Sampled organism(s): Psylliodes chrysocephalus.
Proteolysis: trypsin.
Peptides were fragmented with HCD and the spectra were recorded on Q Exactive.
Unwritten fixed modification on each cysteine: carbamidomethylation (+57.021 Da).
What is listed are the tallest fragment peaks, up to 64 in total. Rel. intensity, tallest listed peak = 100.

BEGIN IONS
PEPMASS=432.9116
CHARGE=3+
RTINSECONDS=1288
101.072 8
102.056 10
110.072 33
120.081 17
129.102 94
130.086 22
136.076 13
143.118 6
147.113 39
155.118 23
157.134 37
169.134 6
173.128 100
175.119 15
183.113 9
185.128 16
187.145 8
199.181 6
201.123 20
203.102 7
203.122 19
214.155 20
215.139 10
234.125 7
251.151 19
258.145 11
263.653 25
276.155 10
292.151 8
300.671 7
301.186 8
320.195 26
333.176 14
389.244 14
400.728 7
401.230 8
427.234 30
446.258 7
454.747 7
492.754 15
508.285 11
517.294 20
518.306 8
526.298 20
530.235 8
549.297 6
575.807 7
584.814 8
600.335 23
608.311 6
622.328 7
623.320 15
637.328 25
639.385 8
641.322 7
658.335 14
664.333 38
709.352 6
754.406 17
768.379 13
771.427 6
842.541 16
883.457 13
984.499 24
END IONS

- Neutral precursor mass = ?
  1295.713 Da. Working: subtract the proton mass 1.00728 from the m/z, then multiply by 3.

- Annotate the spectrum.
  immonium E (102.056), immonium H (110.072), y1-H2O+ (129.102), y1-NH3+ (130.086), y1+ (147.113), b2-NH3+ (183.113), y2-H2O+ (258.145), y4++ (263.653), y2+ (276.155), y5++ (320.195), y3+ (389.244), precursor-NH3+++ (427.234), b8++ (454.747), y8++ (492.754), y4-H2O+ (508.285), y4+ (526.298), y9++ (549.297), b10++ (575.807), y10++ (584.814), y5+ (639.385), b6-NH3+ (641.322), b6+ (658.335), y6+ (754.406), b7+ (771.427), y7+ (883.457), y8+ (984.499)

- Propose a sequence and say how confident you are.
  KALTEDLHLEK
Estimated probability: 99%

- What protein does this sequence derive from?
  thioredoxin-disulfide reductase (NADPH) (PSYICH_LOCUS8574, A0A9P0GGZ1), residues 336 to 346.

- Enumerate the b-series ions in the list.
  b6, b7, b8 and b10.

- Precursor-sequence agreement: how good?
  From the calculated m/z, 432.9101, an error of +3.4 ppm follows.

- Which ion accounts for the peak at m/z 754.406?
  The peak at m/z 754.406 is assigned to y6+, which represents the last 6 residues (DLHLEK), charge 1+.